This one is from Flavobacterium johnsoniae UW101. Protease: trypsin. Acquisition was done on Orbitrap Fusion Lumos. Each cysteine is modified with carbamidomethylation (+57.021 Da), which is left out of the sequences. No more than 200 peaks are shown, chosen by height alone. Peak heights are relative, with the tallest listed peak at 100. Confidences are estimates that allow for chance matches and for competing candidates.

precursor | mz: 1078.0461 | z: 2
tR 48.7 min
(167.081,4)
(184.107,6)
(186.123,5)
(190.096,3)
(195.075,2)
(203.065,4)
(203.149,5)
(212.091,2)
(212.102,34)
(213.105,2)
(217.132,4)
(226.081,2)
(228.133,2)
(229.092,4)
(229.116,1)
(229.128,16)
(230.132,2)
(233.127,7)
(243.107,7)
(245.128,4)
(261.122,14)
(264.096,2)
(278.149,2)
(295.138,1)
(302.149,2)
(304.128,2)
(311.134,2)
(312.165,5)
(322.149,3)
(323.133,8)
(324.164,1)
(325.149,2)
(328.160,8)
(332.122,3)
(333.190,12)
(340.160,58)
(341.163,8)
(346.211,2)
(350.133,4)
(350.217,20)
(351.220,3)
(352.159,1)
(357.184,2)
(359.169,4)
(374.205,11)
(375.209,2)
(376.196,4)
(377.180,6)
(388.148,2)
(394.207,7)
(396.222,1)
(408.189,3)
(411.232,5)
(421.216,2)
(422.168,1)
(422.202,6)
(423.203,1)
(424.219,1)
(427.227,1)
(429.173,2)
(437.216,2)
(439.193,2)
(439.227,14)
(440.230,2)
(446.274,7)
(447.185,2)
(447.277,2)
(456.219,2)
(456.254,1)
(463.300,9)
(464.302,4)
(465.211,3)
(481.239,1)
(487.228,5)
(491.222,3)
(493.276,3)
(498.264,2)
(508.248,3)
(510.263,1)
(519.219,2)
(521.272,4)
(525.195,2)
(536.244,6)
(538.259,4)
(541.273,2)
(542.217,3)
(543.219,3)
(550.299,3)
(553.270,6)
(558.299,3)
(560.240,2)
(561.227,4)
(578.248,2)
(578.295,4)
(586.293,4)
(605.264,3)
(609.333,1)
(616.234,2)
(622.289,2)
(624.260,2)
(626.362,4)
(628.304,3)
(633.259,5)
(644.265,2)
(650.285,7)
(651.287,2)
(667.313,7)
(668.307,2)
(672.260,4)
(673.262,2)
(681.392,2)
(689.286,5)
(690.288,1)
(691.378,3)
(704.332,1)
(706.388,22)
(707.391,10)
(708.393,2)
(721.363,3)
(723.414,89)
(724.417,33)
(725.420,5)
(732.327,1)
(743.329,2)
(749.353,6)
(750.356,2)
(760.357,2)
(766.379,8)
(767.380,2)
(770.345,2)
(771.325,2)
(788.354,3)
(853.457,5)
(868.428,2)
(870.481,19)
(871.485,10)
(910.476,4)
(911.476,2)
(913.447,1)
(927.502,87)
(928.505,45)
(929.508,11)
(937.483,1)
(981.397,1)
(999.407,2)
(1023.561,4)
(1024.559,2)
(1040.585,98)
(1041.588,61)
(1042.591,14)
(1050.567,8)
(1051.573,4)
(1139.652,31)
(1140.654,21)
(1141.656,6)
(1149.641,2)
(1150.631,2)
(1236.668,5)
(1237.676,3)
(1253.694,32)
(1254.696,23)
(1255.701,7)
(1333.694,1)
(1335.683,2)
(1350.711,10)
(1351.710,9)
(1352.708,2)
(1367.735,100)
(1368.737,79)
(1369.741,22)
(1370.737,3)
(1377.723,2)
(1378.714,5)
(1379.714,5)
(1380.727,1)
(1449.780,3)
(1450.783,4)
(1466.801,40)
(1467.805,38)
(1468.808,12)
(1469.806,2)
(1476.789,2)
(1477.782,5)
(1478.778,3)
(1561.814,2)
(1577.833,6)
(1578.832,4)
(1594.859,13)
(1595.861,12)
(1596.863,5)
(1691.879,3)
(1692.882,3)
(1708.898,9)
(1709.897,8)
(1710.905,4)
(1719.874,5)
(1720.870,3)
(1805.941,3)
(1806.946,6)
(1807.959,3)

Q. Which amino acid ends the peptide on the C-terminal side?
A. Arginine [R].

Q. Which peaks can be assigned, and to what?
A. 203.149 = y1 +R(+28.03) | 350.217 = y2 +F | 463.300 = y3 +I | 626.362 = y4 +Y | 723.414 = y5 +P | 870.481 = y6 +F | 927.502 = y7 +G | 1040.585 = y8 +L | 1139.652 = y9 +V | 1253.694 = y10 +N | 1367.735 = y11 +N | 1466.801 = y12 +V | 1594.859 = y13 +Q | 1708.898 = y14 +N | 203.065 = b2 +SD | 350.133 = b3 +F | 447.185 = b4 +P | 561.227 = b5 +N | 689.286 = b6 +Q | 788.354 = b7 +V | 186.123 = y1-NH3 | 333.190 = y2-NH3 | 446.274 = y3-NH3 | 609.333 = y4-NH3 | 706.388 = y5-NH3 | 853.457 = y6-NH3 | 910.476 = y7-NH3 | 1023.561 = y8-NH3 | 1236.668 = y10-NH3 | 1350.711 = y11-NH3 | 1449.780 = y12-NH3 | 1577.833 = y13-NH3 | 1691.879 = y14-NH3 | 332.122 = b3-H2O | 429.173 = b4-H2O | 543.219 = b5-H2O | 672.260 = b6-NH3 | 770.345 = b7-H2O | 771.325 = b7-NH3 | 999.407 = b9-NH3 | 760.357 = a7 | 184.107 = PN-CO internal | 212.102 = PN internal | 217.132 = FP-CO internal | 228.133 = QV internal | 229.092 = NN internal | 233.127 = PY-CO internal | 243.107 = NQ internal | 245.128 = FP internal | 261.122 = PY internal | 302.149 = GFP internal | 328.160 = VNN internal | 340.160 = PNQ internal | 359.169 = FPN internal | 374.205 = PYI internal | 408.189 = FPY internal | 424.219 = YIF internal | 427.227 = VNNV internal | 439.227 = PNQV internal | 456.219 = NQVN internal | 465.211 = GFPY internal | 487.228 = FPNQ internal | 521.272 = FPYI internal | 553.270 = PNQVN internal | 667.313 = PNQVNN internal | 213.105 = PN internal iso1 | 341.163 = PNQ internal iso1 | 351.220 = y2 iso1 | 375.209 = PYI internal iso1 | 440.230 = PNQV internal iso1 | 447.277 = y3-NH3 iso1 | 464.302 = y3 iso1 | 673.262 = b6-NH3 iso1 | 690.288 = b6 iso1 | 707.391 = y5-NH3 iso1 | 708.393 = y5-NH3 iso2 | 724.417 = y5 iso1 | 725.420 = y5 iso2 | 871.485 = y6 iso1 | 911.476 = y7-NH3 iso1 | 928.505 = y7 iso1 | 929.508 = y7 iso2 | 1024.559 = y8-NH3 iso1 | 1041.588 = y8 iso1 | 1042.591 = y8 iso2 | 1140.654 = y9 iso1 | 1141.656 = y9 iso2 | 1237.676 = y10-NH3 iso1 | 1254.696 = y10 iso1 | 1255.701 = y10 iso2 | 1351.710 = y11-NH3 iso1 | 1352.708 = y11-NH3 iso2 | 1368.737 = y11 iso1 | 1369.741 = y11 iso2 | 1370.737 = y11 iso3 | 1450.783 = y12-NH3 iso1 | 1467.805 = y12 iso1 | 1468.808 = y12 iso2 | 1469.806 = y12 iso3 | 1578.832 = y13-NH3 iso1 | 1595.861 = y13 iso1 | 1596.863 = y13 iso2 | 1692.882 = y14-NH3 iso1 | 1709.897 = y14 iso1 | 1710.905 = y14 iso2

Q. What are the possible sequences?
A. SDFPNQVNNVLGFPYIFR(+28.03) [90%]

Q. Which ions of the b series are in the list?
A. b2, b3, b4, b5, b6 and b7.

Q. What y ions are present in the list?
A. y1, y2, y3, y4, y5, y6, y7, y8, y9, y10, y11, y12, y13 and y14.